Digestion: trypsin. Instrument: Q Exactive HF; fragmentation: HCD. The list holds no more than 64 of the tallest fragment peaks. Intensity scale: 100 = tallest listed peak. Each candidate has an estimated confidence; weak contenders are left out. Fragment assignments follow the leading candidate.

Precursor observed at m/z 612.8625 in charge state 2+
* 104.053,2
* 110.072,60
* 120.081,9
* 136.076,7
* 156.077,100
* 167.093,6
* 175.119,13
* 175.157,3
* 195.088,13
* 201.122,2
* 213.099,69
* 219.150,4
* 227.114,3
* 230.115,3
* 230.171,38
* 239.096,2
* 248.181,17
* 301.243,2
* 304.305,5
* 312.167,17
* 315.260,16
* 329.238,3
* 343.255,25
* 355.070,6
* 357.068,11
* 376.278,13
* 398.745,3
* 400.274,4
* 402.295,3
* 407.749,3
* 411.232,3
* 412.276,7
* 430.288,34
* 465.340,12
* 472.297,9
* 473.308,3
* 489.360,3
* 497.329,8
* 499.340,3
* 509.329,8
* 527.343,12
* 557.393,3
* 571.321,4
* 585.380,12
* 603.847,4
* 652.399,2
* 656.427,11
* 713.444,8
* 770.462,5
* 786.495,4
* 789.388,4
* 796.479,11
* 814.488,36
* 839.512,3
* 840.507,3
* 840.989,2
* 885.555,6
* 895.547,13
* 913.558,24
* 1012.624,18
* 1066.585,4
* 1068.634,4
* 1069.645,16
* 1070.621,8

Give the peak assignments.
156.077 [y1], 213.099 [y2], 312.167 [y3], 411.232 [y4], 343.255 [b1], 472.297 [b2], 585.380 [b3], 656.427 [b4], 713.444 [b5], 814.488 [b6], 913.558 [b7], 1012.624 [b8], 1069.645 [b9], 195.088 [y2-H2O], 796.479 [b6-H2O], 895.547 [b7-H2O], 315.260 [a1], 557.393 [a3], 786.495 [a6], 201.122 [int TV], 230.115 [int AGT], 110.072 [Imm-H], 230.171 [intact tag]

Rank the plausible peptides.
(+229.16)-LEIAGTVVGH
Match confidence: confident, 99%

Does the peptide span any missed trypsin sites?
Missed cleavages: none.

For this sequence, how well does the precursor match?
The computed m/z is 612.8611; the error is therefore +2.3 ppm.

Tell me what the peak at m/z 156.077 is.
m/z 156.077 is due to y1, that is, the last residue (H), charge 1+.